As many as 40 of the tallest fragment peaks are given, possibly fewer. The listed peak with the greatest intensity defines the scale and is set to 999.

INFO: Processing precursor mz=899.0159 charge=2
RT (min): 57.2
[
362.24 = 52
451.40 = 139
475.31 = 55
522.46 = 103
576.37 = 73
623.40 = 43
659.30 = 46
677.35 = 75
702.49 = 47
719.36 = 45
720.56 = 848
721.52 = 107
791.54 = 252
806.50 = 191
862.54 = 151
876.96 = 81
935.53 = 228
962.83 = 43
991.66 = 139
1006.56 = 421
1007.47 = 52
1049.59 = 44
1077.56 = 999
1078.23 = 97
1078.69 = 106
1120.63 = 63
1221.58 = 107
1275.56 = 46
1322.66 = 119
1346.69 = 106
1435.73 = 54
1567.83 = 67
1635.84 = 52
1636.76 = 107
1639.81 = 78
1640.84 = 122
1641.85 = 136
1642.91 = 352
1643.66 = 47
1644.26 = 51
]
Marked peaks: 451.40: y1, 522.46: y2, 623.40: y3, 720.56: y4, 791.54: y5, 862.54: y6, 991.66: y7, 1120.63: y8, 1221.58: y9, 1322.66: y10, 1435.73: y11, 362.24: b1, 475.31: b2, 576.37: b3, 677.35: b4, 806.50: b5, 935.53: b6, 1006.56: b7, 1077.56: b8, 1275.56: b10, 1346.69: b11, 702.49: y4-H2O, 659.30: b4-H2O, 1049.59: a8, 721.52: y4+i, 1007.47: b7+i
Top candidate: [TMTpro]-GITTEEAAPTAK[TMTpro]
ID confidence: secure
Runners-up: nothing close
Calculated mass: 1796.0177 Da | Explained intensity: 77% | Cleavages seen: 11 of 11 | Protein: Rhodopsin kinase GRK1 (Grk1, Q9WVL4) | Position in protein: 546-557 | Taxon: Mus musculus | Measured neutral mass: 1796.017 Da | Residues the ladder does not order: none

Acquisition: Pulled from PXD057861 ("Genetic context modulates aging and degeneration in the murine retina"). Sample: Mus musculus. Conditions of this sample: material: retina; mixed conditions: nine mouse strains at 4, 12 and 18 months, both sexes, plus pooled carrier channel. Proteins were proteolysed with trypsin. Acquisition: CID on Orbitrap Eclipse. Expect fragment mass errors of up to 0.5 m/z.